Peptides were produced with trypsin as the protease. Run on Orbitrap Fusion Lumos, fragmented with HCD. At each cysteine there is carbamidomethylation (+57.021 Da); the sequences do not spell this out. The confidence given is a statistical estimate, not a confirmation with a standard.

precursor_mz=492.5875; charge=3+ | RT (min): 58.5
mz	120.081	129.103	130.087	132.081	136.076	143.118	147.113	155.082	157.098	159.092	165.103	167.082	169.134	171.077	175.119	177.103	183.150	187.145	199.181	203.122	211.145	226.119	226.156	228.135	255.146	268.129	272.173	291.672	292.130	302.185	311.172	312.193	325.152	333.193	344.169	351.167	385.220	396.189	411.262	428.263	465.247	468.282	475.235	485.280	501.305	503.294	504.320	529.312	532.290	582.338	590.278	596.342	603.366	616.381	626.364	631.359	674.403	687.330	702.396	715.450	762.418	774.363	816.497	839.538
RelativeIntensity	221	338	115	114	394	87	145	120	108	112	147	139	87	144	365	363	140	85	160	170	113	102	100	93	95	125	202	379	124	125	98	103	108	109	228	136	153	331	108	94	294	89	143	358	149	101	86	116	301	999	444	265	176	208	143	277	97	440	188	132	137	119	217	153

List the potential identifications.
LRDFVASPPCWK
Estimated probability: 99%

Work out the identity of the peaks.
590.28 y4
687.33 y5
129.10 y1-H2O
532.29 b4
631.36 b5
344.17 y5++
120.08 imm(F)
702.40 b6
603.37 a5
385.22 b3
147.11 y1
774.36 y6
130.09 y1-NH3
159.09 imm(W)
333.19 y2
674.40 a6

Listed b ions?
b3, b4, b5 and b6.

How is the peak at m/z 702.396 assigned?
What appears at m/z 702.396 is b6, namely the first 6 residues (LRDFVA), charge 1+.

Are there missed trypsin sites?
Yes, 1; the enzyme did not cut after R2.

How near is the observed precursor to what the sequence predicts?
The theoretical m/z is 492.5870, which gives an error of +1.1 ppm.